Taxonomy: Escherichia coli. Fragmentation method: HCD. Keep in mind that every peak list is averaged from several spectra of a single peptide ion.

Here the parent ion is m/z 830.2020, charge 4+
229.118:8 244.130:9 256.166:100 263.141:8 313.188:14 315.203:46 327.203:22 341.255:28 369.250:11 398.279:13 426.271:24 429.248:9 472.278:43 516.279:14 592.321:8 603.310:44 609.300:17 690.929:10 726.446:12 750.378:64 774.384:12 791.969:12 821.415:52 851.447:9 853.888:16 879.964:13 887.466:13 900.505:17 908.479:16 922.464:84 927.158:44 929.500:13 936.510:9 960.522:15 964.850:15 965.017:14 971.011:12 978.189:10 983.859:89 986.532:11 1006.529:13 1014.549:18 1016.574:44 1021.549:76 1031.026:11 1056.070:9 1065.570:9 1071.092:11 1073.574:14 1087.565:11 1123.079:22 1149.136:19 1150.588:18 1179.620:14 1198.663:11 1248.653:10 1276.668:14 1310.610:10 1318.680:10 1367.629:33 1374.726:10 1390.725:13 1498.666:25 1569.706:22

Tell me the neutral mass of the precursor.
With 1.00728 as the proton mass, (m/z − 1.00728) × 4 = 3316.779 Da.

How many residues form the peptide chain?
The peptide has 33 residues.

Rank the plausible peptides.
  VGVIGIGGLGHIAIKLLHAMGC[Carbamidomethyl]EVTAFSSNPAK (0.99)

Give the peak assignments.
315.203 y3
429.248 y4
516.279 y5
603.310 y6
750.378 y7
821.415 y8
922.464 y9
1150.588 y11
1310.610 y12
1367.629 y13
1498.666 y14
1569.706 y15
853.888 y16²⁺
1031.026 y19²⁺
1087.565 y20²⁺
1123.079 y21²⁺
1179.620 y22²⁺
1276.668 y24²⁺
851.447 y24³⁺
927.158 y27³⁺
964.850 y28³⁺
983.859 y29³⁺
1073.574 y32³⁺
256.166 b3
369.250 b4
426.271 b5
1149.136 b23²⁺
1198.663 b24²⁺
341.255 a4
398.279 a5
229.118 int(EV)
327.203 int(GVIG)

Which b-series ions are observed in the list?
b3, b4, b5, b23 and b24.